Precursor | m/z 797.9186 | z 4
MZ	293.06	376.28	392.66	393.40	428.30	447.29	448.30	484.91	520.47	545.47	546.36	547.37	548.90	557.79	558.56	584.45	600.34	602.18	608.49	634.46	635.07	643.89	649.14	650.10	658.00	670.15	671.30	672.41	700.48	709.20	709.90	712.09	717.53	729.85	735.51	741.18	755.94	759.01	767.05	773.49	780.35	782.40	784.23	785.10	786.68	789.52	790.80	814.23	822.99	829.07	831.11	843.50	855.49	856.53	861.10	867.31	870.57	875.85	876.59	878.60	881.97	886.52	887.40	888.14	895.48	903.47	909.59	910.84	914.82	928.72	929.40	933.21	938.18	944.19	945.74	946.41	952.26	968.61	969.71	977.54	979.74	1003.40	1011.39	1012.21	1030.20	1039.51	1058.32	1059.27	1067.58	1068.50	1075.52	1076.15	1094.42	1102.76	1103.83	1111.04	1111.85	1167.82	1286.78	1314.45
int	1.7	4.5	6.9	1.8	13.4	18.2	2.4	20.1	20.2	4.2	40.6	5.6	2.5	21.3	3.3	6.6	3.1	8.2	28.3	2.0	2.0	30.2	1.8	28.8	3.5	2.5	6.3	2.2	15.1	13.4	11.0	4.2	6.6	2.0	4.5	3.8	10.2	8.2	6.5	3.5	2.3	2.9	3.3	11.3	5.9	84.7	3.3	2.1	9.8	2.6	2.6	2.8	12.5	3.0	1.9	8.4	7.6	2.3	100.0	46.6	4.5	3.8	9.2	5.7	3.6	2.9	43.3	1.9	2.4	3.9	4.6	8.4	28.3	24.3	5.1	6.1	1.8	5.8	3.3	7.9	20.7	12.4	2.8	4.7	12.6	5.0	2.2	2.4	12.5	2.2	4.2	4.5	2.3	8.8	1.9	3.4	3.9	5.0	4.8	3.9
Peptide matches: {"[+229.1629]-GEAIALAIAQMTEQVM[+15.9949]ATC[+57.0215]DHGVVAK[+229.1629]": "medium", "[+229.1629]-GEAIALAIAQM[+15.9949]TEQVMATC[+57.0215]DHGVVAK[+229.1629]": "very low"}
What each peak is under the best match: 878.60 b15^2+; 546.36 y3; 643.89 y10^2+; 650.10 b11^2+; 608.49 y9^2+; 557.79 y8^2+; 520.47 b9^2+; 484.91 b8^2+; 447.29 y2; 700.48 b12^2+; 428.30 b7^2+; 855.49 b7; 755.94 b13-18^2+; 671.30 b5; 968.61 b8; 547.37 y3 M+1; 1039.51 b9; 376.28 y1; 1075.52 y17^2+; 1111.04 y18^2+; 969.71 b8 M+1; 600.34 b4; 856.53 b7 M+1; 831.11 y13^2+; 448.30 y2 M+1; 672.41 b5 M+1

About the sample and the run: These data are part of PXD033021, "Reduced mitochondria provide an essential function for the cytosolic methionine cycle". Source species: Paratrimastix pyriformis. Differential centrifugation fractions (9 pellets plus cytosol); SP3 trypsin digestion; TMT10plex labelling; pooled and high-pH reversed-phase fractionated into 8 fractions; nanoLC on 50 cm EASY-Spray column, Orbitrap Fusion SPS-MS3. enzyme=trypsin. Tandem mass spectra were obtained on Orbitrap Fusion by means of CID fragmentation. Expect fragment mass errors of up to 0.5 m/z.